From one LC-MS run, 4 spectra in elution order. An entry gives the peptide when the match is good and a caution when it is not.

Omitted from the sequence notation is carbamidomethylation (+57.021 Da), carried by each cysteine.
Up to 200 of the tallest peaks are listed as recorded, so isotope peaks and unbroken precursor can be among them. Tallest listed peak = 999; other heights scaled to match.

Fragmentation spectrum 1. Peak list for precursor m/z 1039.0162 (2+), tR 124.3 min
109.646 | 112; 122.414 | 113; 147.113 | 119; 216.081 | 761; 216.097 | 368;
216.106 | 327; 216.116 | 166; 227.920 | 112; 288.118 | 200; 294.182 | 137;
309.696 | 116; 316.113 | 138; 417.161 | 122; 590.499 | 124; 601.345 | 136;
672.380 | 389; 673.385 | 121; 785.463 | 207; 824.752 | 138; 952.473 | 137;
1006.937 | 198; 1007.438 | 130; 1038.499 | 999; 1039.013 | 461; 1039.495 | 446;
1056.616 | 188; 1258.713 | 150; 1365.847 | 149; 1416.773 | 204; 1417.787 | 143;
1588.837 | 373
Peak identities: y6 at 672.380; y16 at 1588.837; y7 at 785.463; y14 at 1416.773; b3 at 288.118; y10 at 1056.616; y12 at 1258.713; y14 isotope at 1417.787; internal ADE at 316.113; y19 2+ at 952.473; y2 at 294.182; y5 at 601.345; b4 at 417.161; y6 isotope at 673.385; y1 at 147.113
Best hit: TADEAGDGTTTATVLAHAVFK as its M+1 isotope 99%
Bond coverage: 12 of 20
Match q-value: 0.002
Source protein: Chaperonin GroEL (groEL, B9L698)

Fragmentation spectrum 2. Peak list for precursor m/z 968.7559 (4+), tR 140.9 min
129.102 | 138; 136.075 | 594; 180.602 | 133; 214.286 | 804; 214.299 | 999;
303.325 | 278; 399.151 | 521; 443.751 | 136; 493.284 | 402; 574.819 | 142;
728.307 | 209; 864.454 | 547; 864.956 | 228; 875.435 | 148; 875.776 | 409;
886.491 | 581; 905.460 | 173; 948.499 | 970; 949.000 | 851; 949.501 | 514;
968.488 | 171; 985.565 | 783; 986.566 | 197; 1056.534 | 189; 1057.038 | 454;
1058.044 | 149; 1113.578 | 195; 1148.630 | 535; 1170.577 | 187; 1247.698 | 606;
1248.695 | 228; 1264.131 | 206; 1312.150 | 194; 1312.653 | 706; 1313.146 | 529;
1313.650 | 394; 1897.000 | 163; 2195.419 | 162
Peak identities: y18 2+ at 948.499; y18 2+ isotope at 949.000; b10 at 985.565; y25 2+ isotope at 1312.653; b12 at 1247.698; immonium Y at 136.075; b9 at 886.491; y16 2+ at 864.454; b11 at 1148.630; y25 2+ 2nd isotope at 1313.146; internal PADD at 399.151; y18 2+ 2nd isotope at 949.501; y20 2+ isotope at 1057.038; b10 2+ at 493.284; y25 2+ 3rd isotope at 1313.650; b12 isotope at 1248.695; y16 2+ isotope at 864.956; b10 isotope at 986.566; y25 2+ at 1312.150; y20 2+ at 1056.534; y22 2+ at 1170.577; y8 at 905.460; b11 2+ at 574.819; b9 2+ at 443.751
Best hit: KGSITSIQAVYVPADDLTDPAPASVFAHLDSTTVLNR as its M+2 isotope 90%
Bond coverage: 9 of 36
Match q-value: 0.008
Source protein: ATP synthase subunit beta (atpD, B9L7Y7)

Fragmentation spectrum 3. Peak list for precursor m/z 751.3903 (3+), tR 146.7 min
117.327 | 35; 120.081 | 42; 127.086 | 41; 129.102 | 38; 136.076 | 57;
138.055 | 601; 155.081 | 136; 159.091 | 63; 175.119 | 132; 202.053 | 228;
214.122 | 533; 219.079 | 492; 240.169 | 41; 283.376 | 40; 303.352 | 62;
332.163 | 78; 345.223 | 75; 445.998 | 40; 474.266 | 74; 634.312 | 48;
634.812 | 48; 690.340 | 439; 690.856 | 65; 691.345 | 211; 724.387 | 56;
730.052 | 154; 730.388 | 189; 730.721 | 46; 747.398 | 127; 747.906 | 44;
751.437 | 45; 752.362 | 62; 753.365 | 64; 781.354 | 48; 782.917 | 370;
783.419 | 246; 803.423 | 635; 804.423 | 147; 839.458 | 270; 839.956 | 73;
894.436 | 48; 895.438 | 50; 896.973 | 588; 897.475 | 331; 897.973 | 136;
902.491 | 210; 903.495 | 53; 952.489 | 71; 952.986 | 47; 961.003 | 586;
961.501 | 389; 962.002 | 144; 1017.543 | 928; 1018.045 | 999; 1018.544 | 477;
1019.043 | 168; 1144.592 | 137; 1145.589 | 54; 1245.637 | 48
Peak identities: none
Best hit: no reliable match

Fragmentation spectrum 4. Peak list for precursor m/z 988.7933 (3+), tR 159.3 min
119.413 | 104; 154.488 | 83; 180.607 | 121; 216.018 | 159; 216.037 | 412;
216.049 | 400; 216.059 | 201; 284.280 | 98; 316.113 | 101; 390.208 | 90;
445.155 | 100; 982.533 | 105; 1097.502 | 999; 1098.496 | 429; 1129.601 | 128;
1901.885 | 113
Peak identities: y9 at 1097.502; y9 isotope at 1098.496; b3 at 316.113; b4 at 445.155; y3 at 390.208
Best hit: DAEEFFGEEVTEAVITVPAYFNDSQR as its M+1 isotope 60% or something unlisted 40%

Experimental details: The sample was sourced from Nautilia sp. PV-1. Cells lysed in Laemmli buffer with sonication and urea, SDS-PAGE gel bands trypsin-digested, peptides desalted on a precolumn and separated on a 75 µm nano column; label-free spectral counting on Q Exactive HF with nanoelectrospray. The sample: strain: PV-1; material: cells; genome: NZ_CP026530. The enzyme used for digestion was trypsin. Note that the instrument was Q Exactive HF.